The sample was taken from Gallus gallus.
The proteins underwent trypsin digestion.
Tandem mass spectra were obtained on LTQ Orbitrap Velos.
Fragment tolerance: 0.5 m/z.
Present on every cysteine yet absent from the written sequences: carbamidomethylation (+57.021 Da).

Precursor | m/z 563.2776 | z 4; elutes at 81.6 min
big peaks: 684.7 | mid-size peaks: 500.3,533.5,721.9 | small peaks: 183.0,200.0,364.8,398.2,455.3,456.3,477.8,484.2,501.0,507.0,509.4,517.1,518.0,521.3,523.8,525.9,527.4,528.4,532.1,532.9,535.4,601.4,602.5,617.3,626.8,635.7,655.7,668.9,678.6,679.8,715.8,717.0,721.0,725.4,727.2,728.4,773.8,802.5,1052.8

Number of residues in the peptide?
Residue count: 21.

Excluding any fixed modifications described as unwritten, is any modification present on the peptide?
Negative.

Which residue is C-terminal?
Lysine [K].

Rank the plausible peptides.
AQSDFGVDTKSDFHLFGPPGK
Confidence in the match: 0.99

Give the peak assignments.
{"477.8": "y13(3+)", "500.3": "y9(2+)", "602.5": "y6", "617.3": "y17(3+) or b12-H2O(2+)", "655.7": "y18(3+)", "684.7": "y19(3+)"}

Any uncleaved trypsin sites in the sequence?
The number of missed sites is 1: after K10.

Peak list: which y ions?
y6, y9, y13, y18 and y19.

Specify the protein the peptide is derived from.
Ovotransferrin (P02789), residues 289 to 309; the same sequence is also encoded elsewhere (other genes: 2).

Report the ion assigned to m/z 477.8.
Peak at m/z 477.8, assigned y13(3+): the last 13 residues (TKSDFHLFGPPGK), charge 3+.